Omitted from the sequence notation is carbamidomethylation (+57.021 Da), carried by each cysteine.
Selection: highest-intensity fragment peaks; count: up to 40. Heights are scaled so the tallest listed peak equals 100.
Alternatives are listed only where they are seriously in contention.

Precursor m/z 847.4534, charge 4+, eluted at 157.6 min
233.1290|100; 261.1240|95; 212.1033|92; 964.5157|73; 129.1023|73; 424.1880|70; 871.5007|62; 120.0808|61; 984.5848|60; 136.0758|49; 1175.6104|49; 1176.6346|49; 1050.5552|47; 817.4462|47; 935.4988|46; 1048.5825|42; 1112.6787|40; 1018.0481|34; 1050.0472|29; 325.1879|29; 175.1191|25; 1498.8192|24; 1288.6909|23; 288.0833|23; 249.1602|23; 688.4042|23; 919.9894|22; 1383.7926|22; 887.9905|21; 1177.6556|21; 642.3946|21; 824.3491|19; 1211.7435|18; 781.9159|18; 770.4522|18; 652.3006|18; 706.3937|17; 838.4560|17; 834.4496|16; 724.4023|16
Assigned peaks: 175.12 y1 +R, 706.39 y6, 834.45 y7 +Q, 935.50 y8 +T, 1048.58 y9 +L, 724.40 y13^2, 781.92 y14^2 +D, 838.46 y15^2 +I, 919.99 y16^2 +Y, 1050.05 y18^2 +PY, 688.40 b6, 817.45 b7 +E, 964.52 b8 +F, 1175.61 b10 +PN, 1288.69 b11 +L, 642.39 y6-CH4SO, 770.45 y7-CH4SO, 871.50 y8-CH4SO, 984.58 y9-CH4SO, 1112.68 y10-CH4SO, 1211.74 y11-CH4SO, 1383.79 y13-CH4SO, 1498.82 y14-CH4SO, 887.99 y16-CH4SO^2, 1018.05 y18-CH4SO^2, 288.08 internal DGD, 325.19 internal PNL, 424.19 internal PYY, 652.30 internal PYYID, 120.08 immonium F, 136.08 immonium Y, 1050.56 y18^2+i
Top candidate: KFELGLEFPNLPYYIDGDVKLTQSM[Oxidation]AIIR (confidence 99%)
Modified residues: oxidation on M25 | Chemical formula: C157H244N36O45S | Matched intensity: 70% | Backbone bonds with an ion: 14 of 28 | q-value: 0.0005 | Protein's organism: Schistosoma japonicum | Observed mass: 3385.784 Da | Order not fixed by the main ion series: K1-L6, P9-N10, P12-Y13, G17-K20, S24-I28

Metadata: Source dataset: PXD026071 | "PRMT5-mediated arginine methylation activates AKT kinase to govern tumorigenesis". Origin (species): Homo sapiens. HA-AKT1 immunoprecipitated from transfected HEK293T cells, SDS-PAGE band excised, trypsin digested; EASY nLC 1200, C18 50 cm column, 180 min gradient; Orbitrap Fusion Lumos DDA with HCD; MaxQuant search. Proteins were proteolysed with trypsin. Note that the data were acquired on Orbitrap Fusion Lumos with HCD fragmentation.